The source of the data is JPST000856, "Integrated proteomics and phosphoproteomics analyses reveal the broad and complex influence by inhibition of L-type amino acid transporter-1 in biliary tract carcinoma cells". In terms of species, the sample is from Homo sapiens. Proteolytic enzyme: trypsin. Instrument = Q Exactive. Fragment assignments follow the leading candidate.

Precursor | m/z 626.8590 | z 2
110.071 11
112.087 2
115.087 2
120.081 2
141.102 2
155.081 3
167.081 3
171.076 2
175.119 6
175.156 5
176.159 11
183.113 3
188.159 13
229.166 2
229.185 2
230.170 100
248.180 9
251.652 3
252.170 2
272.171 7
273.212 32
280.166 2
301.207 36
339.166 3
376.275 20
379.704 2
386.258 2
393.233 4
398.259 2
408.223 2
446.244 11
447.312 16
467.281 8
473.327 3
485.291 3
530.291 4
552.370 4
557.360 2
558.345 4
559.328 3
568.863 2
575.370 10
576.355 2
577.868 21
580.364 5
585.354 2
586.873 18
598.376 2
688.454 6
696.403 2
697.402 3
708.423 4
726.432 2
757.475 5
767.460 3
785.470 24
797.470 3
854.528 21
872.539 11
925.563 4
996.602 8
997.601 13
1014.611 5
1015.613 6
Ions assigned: 376.275 = y1 +K(+229.16), 447.312 = y2 +A, 575.370 = y3 +Q, 688.454 = y4 +I, 301.207 = b1 +(+229.16)-A, 398.259 = b2 +P, 557.360 = y3-H2O, 558.345 = y3-NH3, 757.475 = y5-H3PO4, 854.528 = y6-H3PO4, 467.281 = b3-H3PO4, 580.364 = b4-H3PO4, 708.423 = b5-H3PO4, 273.212 = a1, 577.868 = precursor-H3PO4++, 230.170 = intact tag
Suggested sequence: (+229.16)-APS(+79.97)IQAK(+229.16)
Conf.: 50%
Close rivals: (+229.16)-APS(+79.97)LQAK(+229.16) (confidence 50%)
The sequence fits with Ile and with Leu.